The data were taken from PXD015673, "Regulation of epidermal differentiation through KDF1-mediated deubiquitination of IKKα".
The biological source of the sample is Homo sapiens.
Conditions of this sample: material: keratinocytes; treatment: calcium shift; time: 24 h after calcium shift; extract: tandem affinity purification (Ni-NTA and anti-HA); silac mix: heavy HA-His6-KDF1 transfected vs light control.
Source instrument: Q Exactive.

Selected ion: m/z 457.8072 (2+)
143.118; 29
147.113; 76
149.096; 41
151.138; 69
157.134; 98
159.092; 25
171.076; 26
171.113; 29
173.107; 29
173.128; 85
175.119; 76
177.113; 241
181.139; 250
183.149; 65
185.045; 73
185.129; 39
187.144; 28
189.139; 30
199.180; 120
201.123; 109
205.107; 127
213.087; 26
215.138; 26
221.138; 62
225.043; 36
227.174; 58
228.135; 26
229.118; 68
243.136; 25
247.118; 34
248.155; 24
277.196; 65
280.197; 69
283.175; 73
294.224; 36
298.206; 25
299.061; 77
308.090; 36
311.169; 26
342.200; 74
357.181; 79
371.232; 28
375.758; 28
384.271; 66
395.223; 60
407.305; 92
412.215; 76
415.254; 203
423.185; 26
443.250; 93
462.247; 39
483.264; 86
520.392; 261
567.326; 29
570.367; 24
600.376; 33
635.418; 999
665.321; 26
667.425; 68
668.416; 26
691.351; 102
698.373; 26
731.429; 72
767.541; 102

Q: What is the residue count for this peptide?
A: The peptide is 7 residues long.

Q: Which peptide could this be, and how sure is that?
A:
* FK[Label:2H(4)]DLILR[Label:13C(6)], probability 99%

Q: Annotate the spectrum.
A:
y1: 181.14
y2: 294.22
y3: 407.31
y4: 520.39
y5: 635.42
y6: 767.54
y6^2: 384.27
b2: 280.20
b3: 395.22
y2-NH3: 277.20
y6-NH3^2: 375.76
int(DLI): 342.20

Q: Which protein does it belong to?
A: Dual specificity tyrosine-phosphorylation-regulated kinase 1A (DYRK1A, Q13627), residues 452 to 458.

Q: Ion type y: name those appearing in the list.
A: y1, y2, y3, y4, y5 and y6.

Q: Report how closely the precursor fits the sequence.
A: We calculate m/z 457.8070, so the error is +0.5 ppm.